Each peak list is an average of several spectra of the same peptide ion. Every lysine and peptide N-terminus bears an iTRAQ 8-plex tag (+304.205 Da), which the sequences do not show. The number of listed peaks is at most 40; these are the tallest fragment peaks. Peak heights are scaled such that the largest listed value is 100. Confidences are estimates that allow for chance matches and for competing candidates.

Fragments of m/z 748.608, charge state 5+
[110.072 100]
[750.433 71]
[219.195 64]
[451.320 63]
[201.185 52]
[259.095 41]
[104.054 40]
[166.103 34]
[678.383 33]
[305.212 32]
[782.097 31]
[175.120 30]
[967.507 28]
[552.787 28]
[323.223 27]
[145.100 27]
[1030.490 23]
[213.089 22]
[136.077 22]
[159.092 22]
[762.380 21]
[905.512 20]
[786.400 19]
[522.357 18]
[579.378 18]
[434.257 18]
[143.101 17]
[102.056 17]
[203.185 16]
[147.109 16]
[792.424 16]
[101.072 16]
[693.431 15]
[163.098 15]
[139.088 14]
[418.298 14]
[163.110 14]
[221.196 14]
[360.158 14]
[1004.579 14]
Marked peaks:
y1 451.320
y2 522.357
y3 579.378
b10(2+) 762.380
b15(3+) 782.097
internal PDF 360.158
imm(E) 102.056
imm(M) 104.054
whole tag 305.212
Top candidate: NMFIRPSDEELAGFKPDFIVMNGAK [90%]
Monoisotopic mass: 3738.0041 Da
Cleavages seen: 5 of 24
Species: Escherichia coli

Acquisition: Source species: Escherichia coli. Fragmentation: HCD.